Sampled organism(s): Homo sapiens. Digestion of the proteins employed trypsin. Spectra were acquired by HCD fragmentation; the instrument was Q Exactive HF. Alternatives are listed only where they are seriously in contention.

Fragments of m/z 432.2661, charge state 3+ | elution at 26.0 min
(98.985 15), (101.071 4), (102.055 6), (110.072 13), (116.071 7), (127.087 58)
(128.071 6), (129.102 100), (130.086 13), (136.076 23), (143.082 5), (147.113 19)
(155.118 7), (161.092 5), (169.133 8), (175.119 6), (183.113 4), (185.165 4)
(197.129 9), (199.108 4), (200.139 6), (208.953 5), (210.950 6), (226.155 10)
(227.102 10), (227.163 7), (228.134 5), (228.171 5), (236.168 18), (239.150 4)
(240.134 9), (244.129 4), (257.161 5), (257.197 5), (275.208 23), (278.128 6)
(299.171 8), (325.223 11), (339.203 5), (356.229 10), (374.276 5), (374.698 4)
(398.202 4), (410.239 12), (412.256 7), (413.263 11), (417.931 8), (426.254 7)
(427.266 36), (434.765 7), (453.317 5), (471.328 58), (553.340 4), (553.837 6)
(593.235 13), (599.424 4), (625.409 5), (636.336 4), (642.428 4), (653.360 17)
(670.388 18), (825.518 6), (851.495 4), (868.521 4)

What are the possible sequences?
KQVAPEK[Carbamyl]PVKK
P(correct): 0.90

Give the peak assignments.
101.071 [immonium Q], 102.055 [immonium E], 129.102 [y(1)-H2O+], 130.086 [y(1)-NH3+], 147.113 [y(1)+], 236.168 [y(4)++], 239.150 [b(2)-H2O+], 240.134 [b(2)-NH3+], 257.161 [b(2)+], 257.197 [y(2)-H2O+], 275.208 [y(2)+], 299.171 [QVA internal], 325.223 [PVK internal], 339.203 [b(3)-NH3+], 356.229 [b(3)+], 374.276 [y(3)+], 398.202 [PEK[Carbamyl] internal], 410.239 [b(4)-NH3+], 427.266 [b(4)+], 434.765 [y(7)++], 453.317 [y(4)-H2O+], 471.328 [y(4)+], 625.409 [y(5)-NH3+], 636.336 [b(6)-NH3+], 642.428 [y(5)+], 653.360 [b(6)+], 851.495 [y(7)-NH3+], 868.521 [y(7)+]

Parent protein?
Activated RNA polymerase II transcriptional coactivator p15 (SUB1, P53999), residues 29 to 39.

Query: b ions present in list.
b2, b3, b4 and b6.

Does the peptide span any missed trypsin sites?
Yes, 2: after K1 and K10.